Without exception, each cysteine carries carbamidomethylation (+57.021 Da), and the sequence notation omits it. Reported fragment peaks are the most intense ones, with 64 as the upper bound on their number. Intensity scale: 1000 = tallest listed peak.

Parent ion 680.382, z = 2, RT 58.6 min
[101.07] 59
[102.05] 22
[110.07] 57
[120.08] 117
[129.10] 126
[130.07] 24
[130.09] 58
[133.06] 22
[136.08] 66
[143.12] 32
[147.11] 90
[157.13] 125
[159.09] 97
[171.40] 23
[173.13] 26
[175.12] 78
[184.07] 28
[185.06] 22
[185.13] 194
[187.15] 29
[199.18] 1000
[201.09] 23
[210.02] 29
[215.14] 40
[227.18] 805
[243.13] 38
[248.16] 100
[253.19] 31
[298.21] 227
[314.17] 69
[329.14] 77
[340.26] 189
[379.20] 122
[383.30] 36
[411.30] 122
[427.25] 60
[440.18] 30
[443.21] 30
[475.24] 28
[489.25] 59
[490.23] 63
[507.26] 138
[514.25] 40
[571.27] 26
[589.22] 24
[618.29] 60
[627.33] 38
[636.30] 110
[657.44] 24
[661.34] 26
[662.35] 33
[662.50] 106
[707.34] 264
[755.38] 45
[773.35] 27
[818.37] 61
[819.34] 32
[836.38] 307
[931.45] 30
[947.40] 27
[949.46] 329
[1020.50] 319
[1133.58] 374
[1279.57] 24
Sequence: IILALEAEQMTK
Certainty: near certain
PTMs: none; Calculated monoisotopic mass: 1358.7479 Da; Backbone bonds with an ion: 10 of 11; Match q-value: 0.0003; Neutral mass: 1358.749 Da
Explained peaks: a2 (199.18); b2 (227.18); y10 (1133.58); y8 (949.46); y9 (1020.50); y7 (836.38); y6 (707.34); int ILA (298.21); int LA (185.13); b3 (340.26); y4 (507.26); y1-H2O (129.10); int LA-CO (157.13); y3 (379.20); b4 (411.30); y5 (636.30); y2 (248.16); y1 (147.11); int AEQ (329.14); int ALE (314.17); y4-NH3 (490.23); y7-H2O (818.37); y5-H2O (618.29); int LALE (427.25); y4-H2O (489.25); Imm-Q (101.07); y1-NH3 (130.09); int LE-CO (215.14); int LE (243.13); a4 (383.30); y8-H2O (931.45); int LEAE (443.21); y8²⁺ (475.24); int EA (201.09); Imm-E (102.05)

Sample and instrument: Protein digestion was performed with trypsin.